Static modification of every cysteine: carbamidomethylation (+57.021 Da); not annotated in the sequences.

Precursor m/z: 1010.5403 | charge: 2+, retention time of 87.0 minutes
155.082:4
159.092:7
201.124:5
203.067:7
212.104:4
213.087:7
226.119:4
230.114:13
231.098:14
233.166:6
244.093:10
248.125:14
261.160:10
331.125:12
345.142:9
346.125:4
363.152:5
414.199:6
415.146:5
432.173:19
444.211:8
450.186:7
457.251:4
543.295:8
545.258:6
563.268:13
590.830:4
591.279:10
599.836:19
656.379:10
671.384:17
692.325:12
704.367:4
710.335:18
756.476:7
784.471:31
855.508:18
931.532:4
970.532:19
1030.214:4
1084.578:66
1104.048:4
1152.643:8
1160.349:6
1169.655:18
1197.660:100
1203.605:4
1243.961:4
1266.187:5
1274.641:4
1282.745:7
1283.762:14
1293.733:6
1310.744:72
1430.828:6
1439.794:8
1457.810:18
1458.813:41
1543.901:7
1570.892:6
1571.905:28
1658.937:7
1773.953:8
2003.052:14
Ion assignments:
201.124,int(LS)
203.067,int(SD)
230.114,y2-H2O+
231.098,y2-NH3+
233.166,int(IF-CO)
244.093,int(DQ)
248.125,y2+
261.160,int(IF)
331.125,int(SDQ)
345.142,y3-H2O+
346.125,y3-NH3+
363.152,y3+
414.199,int(IADN)
432.173,y4-H2O+
444.211,int(LSDQ)
450.186,y4+
457.251,b4+
545.258,y5-H2O+
563.268,y5+
671.384,b6+
692.325,y6-H2O+
710.335,y6+
756.476,a7+
784.471,b7+
855.508,b8+
970.532,b9+
1084.578,b10+
1197.660,b11+
1282.745,a12+
1310.744,b12+
1439.794,b13-H2O+
1457.810,b13+
1570.892,b14+
Proposed sequence: RQATTIIADNIIFLSDQT (0.99)
PTMs: none; Monoisotopic mass: 2019.0637 Da; Error: +1.2 ppm; Cleavages seen: 12 of 17; Organism: Homo sapiens; Neutral mass: 2019.066 Da; Residues whose order the peaks leave open: R1-T4, T5-I6, Q17-T18

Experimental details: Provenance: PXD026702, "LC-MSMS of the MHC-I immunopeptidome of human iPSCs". The material is from Homo sapiens. Recorded for this sample: strain: Fibro-iPSC; material: cells; treatment: untreated; extract: MHC class I immunoprecipitation (W6/32). No protease was used to prepare these peptides. Acquired on Q Exactive HF.